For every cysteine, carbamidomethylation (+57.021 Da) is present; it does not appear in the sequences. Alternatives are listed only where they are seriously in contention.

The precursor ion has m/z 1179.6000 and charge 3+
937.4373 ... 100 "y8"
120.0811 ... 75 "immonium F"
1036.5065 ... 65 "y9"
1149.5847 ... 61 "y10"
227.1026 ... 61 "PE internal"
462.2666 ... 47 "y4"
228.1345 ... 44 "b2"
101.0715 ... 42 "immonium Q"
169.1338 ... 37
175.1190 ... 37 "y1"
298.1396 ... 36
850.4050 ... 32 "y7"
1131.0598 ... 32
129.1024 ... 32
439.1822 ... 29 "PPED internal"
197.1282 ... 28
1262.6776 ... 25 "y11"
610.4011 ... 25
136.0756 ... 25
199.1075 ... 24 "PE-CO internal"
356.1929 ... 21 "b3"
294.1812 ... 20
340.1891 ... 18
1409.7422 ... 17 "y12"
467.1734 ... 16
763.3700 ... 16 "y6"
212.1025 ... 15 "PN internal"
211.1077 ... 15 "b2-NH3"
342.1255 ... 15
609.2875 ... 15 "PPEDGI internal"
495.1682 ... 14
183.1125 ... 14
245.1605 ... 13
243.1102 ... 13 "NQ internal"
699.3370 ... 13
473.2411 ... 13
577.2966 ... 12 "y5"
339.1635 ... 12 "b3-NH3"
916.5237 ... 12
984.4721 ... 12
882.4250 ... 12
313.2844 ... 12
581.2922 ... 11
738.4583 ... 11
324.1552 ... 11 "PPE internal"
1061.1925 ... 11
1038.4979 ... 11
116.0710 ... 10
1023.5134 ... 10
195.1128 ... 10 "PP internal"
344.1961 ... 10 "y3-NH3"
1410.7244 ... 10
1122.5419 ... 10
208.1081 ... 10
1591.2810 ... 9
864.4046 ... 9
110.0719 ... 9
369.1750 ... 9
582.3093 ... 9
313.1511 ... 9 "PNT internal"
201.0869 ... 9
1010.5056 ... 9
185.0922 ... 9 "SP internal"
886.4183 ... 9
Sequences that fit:
1) LNQPPEDGISSVKFSPNTSQFLLVSSWDTSVR as its M+1 isotope: highly likely, 85%
2) none of these: less likely, 15%
Modifications: none
Explained intensity: 59%
Backbone bonds with an ion: 12 of 31
Protein match: Mitotic checkpoint protein BUB3 (BUB3, O43684)
Position in protein: 9-40
Observed mass: 3535.778 Da (M+1 peak)
Order taken from the database: L1-N2, P4-Q20, T29-V31

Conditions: The sample was sourced from Homo sapiens. Sample conditions: material: peripheral blood mononuclear cells; treatment: inflammatory stimulation plus dexamethasone; extract: nuclear proteins; method: Q Exactive LC-MS/MS. The peptides result from digestion with trypsin. The peptide ions were fragmented by HCD.